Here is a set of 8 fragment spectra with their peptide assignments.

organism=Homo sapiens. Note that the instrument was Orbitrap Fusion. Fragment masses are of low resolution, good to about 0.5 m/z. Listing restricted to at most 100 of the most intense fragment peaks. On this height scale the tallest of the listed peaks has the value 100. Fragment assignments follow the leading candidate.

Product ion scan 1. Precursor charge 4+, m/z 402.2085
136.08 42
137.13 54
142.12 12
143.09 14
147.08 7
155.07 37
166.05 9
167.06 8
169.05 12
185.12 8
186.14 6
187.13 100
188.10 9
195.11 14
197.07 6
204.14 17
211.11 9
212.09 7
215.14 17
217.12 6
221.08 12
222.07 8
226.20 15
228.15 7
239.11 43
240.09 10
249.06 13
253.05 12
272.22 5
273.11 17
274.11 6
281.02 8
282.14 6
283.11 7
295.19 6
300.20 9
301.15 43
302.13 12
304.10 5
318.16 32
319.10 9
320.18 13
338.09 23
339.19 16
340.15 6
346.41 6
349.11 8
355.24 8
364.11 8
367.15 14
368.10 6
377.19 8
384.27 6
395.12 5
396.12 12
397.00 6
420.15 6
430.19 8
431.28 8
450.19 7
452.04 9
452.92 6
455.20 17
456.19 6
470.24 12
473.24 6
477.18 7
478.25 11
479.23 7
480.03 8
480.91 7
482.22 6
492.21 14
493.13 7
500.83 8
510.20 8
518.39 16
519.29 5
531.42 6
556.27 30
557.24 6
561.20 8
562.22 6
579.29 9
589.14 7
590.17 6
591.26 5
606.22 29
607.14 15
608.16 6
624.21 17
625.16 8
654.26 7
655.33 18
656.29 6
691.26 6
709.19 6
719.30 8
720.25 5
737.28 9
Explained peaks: y1 +K(+8.01) at 155.07, y2 +Y at 318.16, y3 +H at 455.20, y4 +T at 556.27, y5 +V at 655.33, b2 +TL at 215.14, y1-H2O at 137.13, y2-H2O at 300.20, y2-NH3 at 301.15, b2-H2O at 197.07, a2 at 187.13, imm(Y) at 136.08, y3 M+1 at 456.19, y4 M+1 at 557.24, y5 M+1 at 656.29
Plausible peptides:
- TLEQHDNIVTHYK(+8.01) [99%]
Precursor mass error: +0.7 ppm
From protein: General vesicular transport factor p115 (USO1, O60763)
Protein positions: 644-656
Residues the ladder does not order: T1-L2, E3-I8

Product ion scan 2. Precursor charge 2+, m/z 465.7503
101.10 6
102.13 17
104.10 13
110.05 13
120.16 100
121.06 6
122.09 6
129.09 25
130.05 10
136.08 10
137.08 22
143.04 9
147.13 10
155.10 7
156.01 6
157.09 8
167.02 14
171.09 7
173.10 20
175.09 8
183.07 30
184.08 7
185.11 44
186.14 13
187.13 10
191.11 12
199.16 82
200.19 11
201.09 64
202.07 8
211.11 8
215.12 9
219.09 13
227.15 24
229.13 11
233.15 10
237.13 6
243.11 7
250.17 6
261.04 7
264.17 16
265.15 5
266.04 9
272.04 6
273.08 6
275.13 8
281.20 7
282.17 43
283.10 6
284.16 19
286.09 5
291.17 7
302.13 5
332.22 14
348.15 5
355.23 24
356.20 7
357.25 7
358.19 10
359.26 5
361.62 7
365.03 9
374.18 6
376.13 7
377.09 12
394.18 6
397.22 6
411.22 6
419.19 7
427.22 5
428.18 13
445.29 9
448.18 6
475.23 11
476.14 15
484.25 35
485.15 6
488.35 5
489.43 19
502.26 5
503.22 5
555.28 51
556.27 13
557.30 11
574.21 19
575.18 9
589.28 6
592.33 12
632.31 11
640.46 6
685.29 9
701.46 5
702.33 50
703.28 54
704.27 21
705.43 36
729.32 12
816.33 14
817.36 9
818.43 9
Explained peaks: y1 +R(+10.01) at 185.11, y2 +V at 284.16, y3 +A at 355.23, y4 +E at 484.25, y5 +A at 555.28, y6 +F at 702.33, b2 +EV at 229.13, b3 +F at 376.13, y6-NH3 at 685.29, b2-H2O at 211.11, b3-H2O at 358.19, a2 at 201.09, a3 at 348.15, a4 at 419.19, imm(F) at 120.16, y3 M+1 at 356.20, y4 M+1 at 485.15, y5 M+1 at 556.27
Plausible peptides:
- EVFAEAVR(+10.01) [99%]
Precursor mass error: +1.6 ppm
From protein: Rho-related GTP-binding protein RhoG (RHOG, P84095)
Protein positions: 167-174
Residues the ladder does not order: E1-V2

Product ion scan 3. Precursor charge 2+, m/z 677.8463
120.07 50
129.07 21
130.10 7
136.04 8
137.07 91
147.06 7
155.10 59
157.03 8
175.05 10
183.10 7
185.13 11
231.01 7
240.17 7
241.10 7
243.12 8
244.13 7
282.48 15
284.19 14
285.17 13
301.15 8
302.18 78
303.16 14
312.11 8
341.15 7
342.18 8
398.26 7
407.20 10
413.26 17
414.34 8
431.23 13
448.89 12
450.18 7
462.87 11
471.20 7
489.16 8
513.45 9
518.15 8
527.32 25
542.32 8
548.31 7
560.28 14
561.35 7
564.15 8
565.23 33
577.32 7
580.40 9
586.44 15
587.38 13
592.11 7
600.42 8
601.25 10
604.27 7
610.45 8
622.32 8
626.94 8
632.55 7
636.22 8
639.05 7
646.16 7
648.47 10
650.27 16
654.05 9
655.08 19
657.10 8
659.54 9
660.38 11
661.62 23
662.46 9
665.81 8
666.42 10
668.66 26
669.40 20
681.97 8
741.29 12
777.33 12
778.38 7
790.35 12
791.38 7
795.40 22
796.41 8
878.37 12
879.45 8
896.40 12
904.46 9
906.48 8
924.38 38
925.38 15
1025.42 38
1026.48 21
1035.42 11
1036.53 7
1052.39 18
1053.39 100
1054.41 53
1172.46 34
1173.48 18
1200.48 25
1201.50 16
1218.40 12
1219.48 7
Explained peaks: y1 +K(+8.01) at 155.10, y2 +F at 302.18, y3 +E at 431.23, y4 +E at 560.28, y6 +TE at 790.35, y8 +FD at 1052.39, y9 +R(+10.01) at 1218.40, b2 +K(+8.01)R(+10.01) at 303.16, b3 +F at 450.18, b4 +D at 565.23, b5 +T at 666.42, b6 +E at 795.40, b7 +E at 924.38, b8 +E at 1053.39, b9 +F at 1200.48, y1-H2O at 137.07, y2-H2O at 284.19, y4-H2O at 542.32, b4-NH3 at 548.31, b6-H2O at 777.33, a7 at 896.40, b8-H2O or y8-NH3 at 1035.42, precursor-H2O 2+ at 668.66, imm(F) at 120.07, y6 M+1 at 791.38, b6 M+1 at 796.41, b7 M+1 at 925.38, b8 M+1 at 1054.41, y9 M+1 at 1219.48
Plausible peptides:
- K(+8.01)R(+10.01)FDTEEEFK(+8.01) [99%]
Precursor mass error: +0.4 ppm
From protein: Arginine--tRNA ligase, cytoplasmic (RARS1, P54136)
Protein positions: 278-287
Residues the ladder does not order: none

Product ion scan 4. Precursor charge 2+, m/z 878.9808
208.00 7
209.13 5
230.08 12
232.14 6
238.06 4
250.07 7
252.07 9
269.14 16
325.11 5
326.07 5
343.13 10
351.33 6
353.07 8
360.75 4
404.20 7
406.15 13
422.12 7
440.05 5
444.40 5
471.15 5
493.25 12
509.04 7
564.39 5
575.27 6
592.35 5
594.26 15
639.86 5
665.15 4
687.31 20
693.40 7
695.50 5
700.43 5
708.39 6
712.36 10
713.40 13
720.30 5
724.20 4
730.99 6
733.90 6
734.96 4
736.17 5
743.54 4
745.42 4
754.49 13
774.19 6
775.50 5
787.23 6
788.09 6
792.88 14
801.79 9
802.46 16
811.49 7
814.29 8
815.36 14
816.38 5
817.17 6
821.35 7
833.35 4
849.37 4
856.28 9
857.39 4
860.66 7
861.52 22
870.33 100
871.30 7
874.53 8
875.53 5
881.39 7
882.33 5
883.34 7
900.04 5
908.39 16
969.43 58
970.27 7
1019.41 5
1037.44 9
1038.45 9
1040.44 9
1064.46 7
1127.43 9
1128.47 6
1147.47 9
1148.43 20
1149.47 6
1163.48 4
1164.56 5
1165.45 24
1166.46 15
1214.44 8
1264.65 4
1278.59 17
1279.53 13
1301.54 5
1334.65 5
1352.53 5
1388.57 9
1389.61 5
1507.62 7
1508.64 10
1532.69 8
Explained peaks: y2 +NK(+8.01) at 269.14, y3 +H at 406.15, y4 +S at 493.25, y5 +T at 594.26, y6 +V at 693.40, y7 +Q at 821.35, y8 +S at 908.39, y9 +E at 1037.44, y10 +Q at 1165.45, y11 +I at 1278.59, y11 2+ at 639.86, y13 +TQ at 1507.62, y13 2+ at 754.49, b2 +K(+8.01)L at 250.07, b3 +T at 351.33, b5 +QI at 592.35, b6 +Q at 720.30, b7 +E at 849.37, b9 +SQ at 1064.46, b11 +VT at 1264.65, y2-NH3 at 252.07, y9-H2O at 1019.41, y10-H2O at 1147.47, y10-NH3 at 1148.43, y12-H2O at 1388.57, b2-H2O at 232.14, b5-NH3 at 575.27, b12-NH3 at 1334.65, a5 at 564.39, b14 2+ or y14-H2O 2+ at 801.79, precursor-H2O 2+ at 870.33, y10-NH3 M+1 at 1149.47, y10 M+1 at 1166.46, y11 M+1 at 1279.53
Plausible peptides:
- K(+8.01)LTQIQESQVTSHNK(+8.01) [99%]
Precursor mass error: +1.2 ppm
From protein: RNA polymerase-associated protein RTF1 homolog (RTF1, Q92541)
Protein positions: 251-265
Residues the ladder does not order: K1-L2, N14-K15

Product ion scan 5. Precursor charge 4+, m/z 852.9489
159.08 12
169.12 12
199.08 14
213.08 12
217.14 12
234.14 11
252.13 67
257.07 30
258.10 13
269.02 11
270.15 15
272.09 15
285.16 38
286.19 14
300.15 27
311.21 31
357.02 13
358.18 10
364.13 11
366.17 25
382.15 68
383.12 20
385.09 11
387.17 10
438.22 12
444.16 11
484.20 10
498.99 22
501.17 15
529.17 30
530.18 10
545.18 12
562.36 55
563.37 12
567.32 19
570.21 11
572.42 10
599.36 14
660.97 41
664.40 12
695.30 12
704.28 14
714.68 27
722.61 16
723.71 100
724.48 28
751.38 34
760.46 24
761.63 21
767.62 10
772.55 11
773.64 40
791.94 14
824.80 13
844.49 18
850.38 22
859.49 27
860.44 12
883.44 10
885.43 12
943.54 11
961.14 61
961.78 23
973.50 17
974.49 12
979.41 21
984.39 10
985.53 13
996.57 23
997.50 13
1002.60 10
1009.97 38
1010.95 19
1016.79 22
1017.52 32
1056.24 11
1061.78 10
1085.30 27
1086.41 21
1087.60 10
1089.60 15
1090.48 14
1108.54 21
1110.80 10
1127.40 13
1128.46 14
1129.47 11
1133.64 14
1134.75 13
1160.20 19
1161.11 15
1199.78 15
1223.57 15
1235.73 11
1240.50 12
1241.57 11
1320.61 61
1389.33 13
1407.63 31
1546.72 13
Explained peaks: y2 +PK(+8.01) at 252.13, y3 +N at 366.17, y5 +PV at 562.36, y7 +VV at 760.46, y8 +V at 859.49, y9 +H at 996.57, y9 2+ at 498.99, y10 +H at 1133.64, y10 2+ at 567.32, y14 2+ at 773.64, y19 2+ at 1017.52, y20 2+ +K(+8.01) at 1085.30, y20 3+ at 723.71, y26 3+ at 961.14, y27 3+ +F at 1009.97, b3 +IMH at 382.15, b4 +F at 529.17, b9 at 1127.40, b10 +L at 1240.50, y2-H2O at 234.14, a2 at 217.14, a4 at 501.17, a7 at 885.43, b3-H2O or b6 2+ at 364.13, imm(W) at 159.08, b3 M+1 at 383.12, b4 M+1 at 530.18, y5 M+1 at 563.37, y8 M+1 at 860.44, y9 M+1 at 997.50, y10 M+1 at 1134.75, b10 M+1 at 1241.57
Plausible peptides:
- IMHFPTWVDLK(+8.01)GEDSVPDTVHHVVVPVNPK(+8.01) [99%]
Precursor mass error: -0.2 ppm
From protein: ATP-dependent RNA helicase DDX1 (DDX1, Q92499)
Protein positions: 422-451
Residues the ladder does not order: I1-H3, P5-D9, G12-V16, P17-V20, P26-V27, P29-K30

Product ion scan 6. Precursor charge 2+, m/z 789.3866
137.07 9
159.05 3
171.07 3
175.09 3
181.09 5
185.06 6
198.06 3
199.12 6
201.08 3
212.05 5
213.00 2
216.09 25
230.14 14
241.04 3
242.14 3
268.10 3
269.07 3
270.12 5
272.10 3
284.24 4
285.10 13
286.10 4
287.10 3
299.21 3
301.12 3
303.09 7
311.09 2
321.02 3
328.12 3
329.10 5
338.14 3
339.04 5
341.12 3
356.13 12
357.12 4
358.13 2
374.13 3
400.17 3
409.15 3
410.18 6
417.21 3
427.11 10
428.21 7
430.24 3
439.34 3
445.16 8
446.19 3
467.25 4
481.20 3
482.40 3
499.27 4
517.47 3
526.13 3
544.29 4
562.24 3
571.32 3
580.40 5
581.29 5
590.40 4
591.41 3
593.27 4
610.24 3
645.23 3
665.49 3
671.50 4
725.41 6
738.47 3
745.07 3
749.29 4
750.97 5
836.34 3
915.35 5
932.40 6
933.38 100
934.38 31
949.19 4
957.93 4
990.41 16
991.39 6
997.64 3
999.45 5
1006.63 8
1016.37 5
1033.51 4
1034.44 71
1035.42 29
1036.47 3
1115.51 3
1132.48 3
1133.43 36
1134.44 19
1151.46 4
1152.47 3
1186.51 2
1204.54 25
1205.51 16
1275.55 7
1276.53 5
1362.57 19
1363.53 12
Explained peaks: y1 +R(+10.01) at 185.06, y7 at 749.29, y8 +S at 836.34, y9 +P at 933.38, y10 +T at 1034.44, y11 +V at 1133.43, y12 +A at 1204.54, y14 +SA at 1362.57, b2 +SQ at 216.09, b3 +S at 303.09, b4 +A at 374.13, b5 +A at 445.16, b13 at 1205.51, y2-H2O at 268.10, y2-NH3 at 269.07, y9-H2O at 915.35, y10-H2O at 1016.37, y11-H2O at 1115.51, y12-H2O at 1186.51, b2-H2O at 198.06, b3-H2O at 285.10, b5-H2O at 427.11, b6-H2O at 526.13, b11-H2O at 999.45, a5 at 417.21, b4-H2O or y3-NH3 at 356.13, b5 M+1 at 446.19, y9 M+1 at 934.38, y10 M+1 at 1035.42, y11 M+1 at 1134.44, y14 M+1 at 1363.53
Plausible peptides:
- SQSAAVTPSSTTSSTR(+10.01) [99%]
Precursor mass error: +1.2 ppm
From protein: Proteasomal ubiquitin receptor ADRM1 (ADRM1, Q16186)
Protein positions: 211-226
Residues the ladder does not order: S1-Q2, S10-S13, S14-T15

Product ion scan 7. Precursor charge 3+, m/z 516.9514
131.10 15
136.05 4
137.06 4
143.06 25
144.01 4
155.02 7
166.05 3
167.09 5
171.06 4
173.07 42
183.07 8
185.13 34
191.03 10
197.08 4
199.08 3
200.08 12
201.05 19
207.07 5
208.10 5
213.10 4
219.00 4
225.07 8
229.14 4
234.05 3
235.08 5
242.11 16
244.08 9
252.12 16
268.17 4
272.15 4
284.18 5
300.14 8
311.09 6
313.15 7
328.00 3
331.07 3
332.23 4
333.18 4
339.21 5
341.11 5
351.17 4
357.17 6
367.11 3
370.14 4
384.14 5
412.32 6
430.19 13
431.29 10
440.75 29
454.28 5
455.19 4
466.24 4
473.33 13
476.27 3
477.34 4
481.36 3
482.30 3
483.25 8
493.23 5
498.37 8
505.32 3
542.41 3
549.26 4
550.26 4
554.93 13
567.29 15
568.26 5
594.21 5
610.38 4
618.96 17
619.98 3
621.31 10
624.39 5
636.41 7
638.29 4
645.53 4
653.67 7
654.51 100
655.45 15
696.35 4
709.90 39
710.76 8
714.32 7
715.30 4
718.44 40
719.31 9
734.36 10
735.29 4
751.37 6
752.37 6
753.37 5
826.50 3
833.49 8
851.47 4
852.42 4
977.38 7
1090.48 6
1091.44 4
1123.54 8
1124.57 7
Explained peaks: y1 +R(+10.01) at 185.13, y2 +D at 300.14, y3 +G at 357.17, y5 +PI at 567.29, y6 +F at 714.32, y7 2+ +R(+10.01) at 440.75, y8 2+ +D at 498.37, y9 2+ +I at 554.93, y10 2+ +Q at 618.96, y11 2+ +A at 654.51, y12 2+ +Q at 718.44, b2 +IQ at 242.11, b3 +A at 313.15, y5 M+1 at 568.26, y6 M+1 at 715.30
Plausible peptides:
- IQAQIDR(+10.01)FPIGDR(+10.01) [99%]
Precursor mass error: +0.0 ppm
From protein: Ran-binding protein 9 (RANBP9, Q96S59)
Protein positions: 349-361
Residues the ladder does not order: P9-I10

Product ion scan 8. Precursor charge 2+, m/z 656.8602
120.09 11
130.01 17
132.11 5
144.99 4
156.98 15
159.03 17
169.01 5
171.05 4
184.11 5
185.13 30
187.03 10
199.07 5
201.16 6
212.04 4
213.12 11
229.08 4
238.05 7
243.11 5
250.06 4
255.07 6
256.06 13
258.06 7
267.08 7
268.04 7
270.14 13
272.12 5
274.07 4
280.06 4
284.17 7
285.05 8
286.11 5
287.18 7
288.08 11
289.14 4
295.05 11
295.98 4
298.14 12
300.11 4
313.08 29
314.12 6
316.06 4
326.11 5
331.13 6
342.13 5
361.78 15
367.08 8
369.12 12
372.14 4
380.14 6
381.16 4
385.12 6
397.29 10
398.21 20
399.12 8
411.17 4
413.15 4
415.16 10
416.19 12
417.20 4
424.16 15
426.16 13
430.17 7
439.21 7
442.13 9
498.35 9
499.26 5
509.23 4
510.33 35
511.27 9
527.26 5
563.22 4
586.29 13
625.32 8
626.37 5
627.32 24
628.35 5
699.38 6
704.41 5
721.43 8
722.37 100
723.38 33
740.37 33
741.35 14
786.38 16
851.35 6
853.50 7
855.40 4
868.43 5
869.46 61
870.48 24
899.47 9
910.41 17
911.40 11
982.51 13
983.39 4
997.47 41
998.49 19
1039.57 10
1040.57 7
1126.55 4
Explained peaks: y1 +R(+10.01) at 185.13, y2 +V at 284.17, y3 +L at 397.29, y4 +L at 510.33, y5 +D at 625.32, y6 +P at 722.37, y6 2+ at 361.78, y7 +F at 869.46, y8 +L at 982.51, y9 +G at 1039.57, y10 +S at 1126.55, b2 +EG at 187.03, b3 +S at 274.07, b4 +G at 331.13, y2-NH3 at 267.08, y6-H2O at 704.41, b2-H2O at 169.01, b3-H2O at 256.06, b4-H2O at 313.08, b5-H2O at 426.16, a2 at 159.03, a5 at 416.19, a6 at 563.22, imm(F) at 120.09, y4 M+1 at 511.27, y6 M+1 at 723.38, y7 M+1 at 870.48, y8 M+1 at 983.39, y9 M+1 at 1040.57
Plausible peptides:
- EGSGLFPDLLVR(+10.01) [99%]
Precursor mass error: -0.3 ppm
From protein: Dynein axonemal assembly factor 5 (DNAAF5, Q86Y56)
Protein positions: 815-826
Residues the ladder does not order: E1-G2